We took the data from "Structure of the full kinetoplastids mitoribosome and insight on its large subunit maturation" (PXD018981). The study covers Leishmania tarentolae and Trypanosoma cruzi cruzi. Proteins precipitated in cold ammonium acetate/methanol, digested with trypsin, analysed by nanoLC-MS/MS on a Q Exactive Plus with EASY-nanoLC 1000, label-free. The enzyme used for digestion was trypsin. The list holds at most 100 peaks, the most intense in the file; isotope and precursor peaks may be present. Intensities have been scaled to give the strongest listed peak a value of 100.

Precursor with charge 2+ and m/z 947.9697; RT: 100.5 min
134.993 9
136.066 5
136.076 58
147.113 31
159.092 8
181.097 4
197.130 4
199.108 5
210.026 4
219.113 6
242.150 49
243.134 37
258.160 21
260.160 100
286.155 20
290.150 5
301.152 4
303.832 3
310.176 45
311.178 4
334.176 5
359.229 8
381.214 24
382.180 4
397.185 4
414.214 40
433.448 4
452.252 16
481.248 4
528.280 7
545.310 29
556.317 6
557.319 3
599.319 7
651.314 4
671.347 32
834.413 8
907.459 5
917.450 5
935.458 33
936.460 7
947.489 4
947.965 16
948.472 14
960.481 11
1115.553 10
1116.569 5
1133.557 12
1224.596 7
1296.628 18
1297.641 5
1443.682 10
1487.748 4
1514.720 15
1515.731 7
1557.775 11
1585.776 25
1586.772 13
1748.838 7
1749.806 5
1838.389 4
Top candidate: RSAAAVDYTPTYFAAYK (99%)
Modified residues: none | Molecular formula: C88H127N21O26 | Explained intensity: 61% | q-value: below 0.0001 | Protein: Uncharacterized protein (LtaPh_0807300, A0A640KB24) | Protein positions: 72-88 | Protein's organism: Leishmania tarentolae | Order not shown by the fragments: R1-V6, P10-T11
Ions assigned: immonium Y at 136.076, y1+ at 147.113, internal TP-H2O at 181.097, internal TP at 199.108, internal FA at 219.113, internal AAV at 242.150, internal FAA at 290.150, internal SAAA at 301.152, y2+ at 310.176, y2+ isotope at 311.178, y3+ at 381.214, y4+ at 452.252, b6+ at 556.317, b6+ isotope at 557.319, y5+ at 599.319, internal PTYFAA at 651.314, b7+ at 671.347, b8+ at 834.413, a9+ at 907.459, b9-H2O+ at 917.450, b9+ at 935.458, b9+ isotope at 936.460, parent++ at 947.965, parent++ isotope at 948.472, y8+ at 960.481, b11-H2O+ at 1115.553, b11+ at 1133.557, y10+ at 1224.596, b12+ at 1296.628, b12+ isotope at 1297.641, b13+ at 1443.682, b14+ at 1514.720, b14+ isotope at 1515.731, a15+ at 1557.775, b15+ at 1585.776, b15+ isotope at 1586.772, b16+ at 1748.838